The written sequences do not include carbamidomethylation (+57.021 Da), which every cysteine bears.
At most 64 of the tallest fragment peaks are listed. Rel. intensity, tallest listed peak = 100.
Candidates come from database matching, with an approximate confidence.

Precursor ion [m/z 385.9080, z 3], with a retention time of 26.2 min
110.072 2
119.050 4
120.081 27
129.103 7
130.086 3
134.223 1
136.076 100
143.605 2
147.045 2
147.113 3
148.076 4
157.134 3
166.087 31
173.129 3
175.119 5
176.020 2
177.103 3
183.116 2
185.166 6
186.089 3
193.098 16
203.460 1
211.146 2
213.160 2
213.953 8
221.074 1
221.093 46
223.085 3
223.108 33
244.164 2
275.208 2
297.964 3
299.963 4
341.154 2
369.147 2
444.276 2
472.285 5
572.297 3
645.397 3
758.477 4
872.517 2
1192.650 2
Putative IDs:
  VLANLEQLKK | 90%
Modified residues: none; Precursor error: -0.1 ppm; Cleavages seen: 6 of 9; Neutral mass: 1154.702 Da; Termini: one end was not made by the enzyme; Order taken from the database: V1-L2, E6-L8
Peak assignments: 129.103 y1-H2O, 130.086 y1-NH3, 147.113 y1, 185.166 a2, 213.160 b2, 275.208 y2, 472.285 y8(2+), 645.397 y5, 758.477 y6, 872.517 y7

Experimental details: This sample is of Danio rerio origin. GI tract homogenized in 1% SDS with sonication; proteins run ~2 cm into 12% SDS-PAGE, in-gel reduction, alkylation and trypsin digestion; peptides extracted with formic acid/acetonitrile; label-free LC-MS/MS on Q Exactive HF. Conditions of this sample: material: gastrointestinal tract. enzyme=trypsin. Mass spectrometer: Q Exactive HF. Fragmentation method: HCD.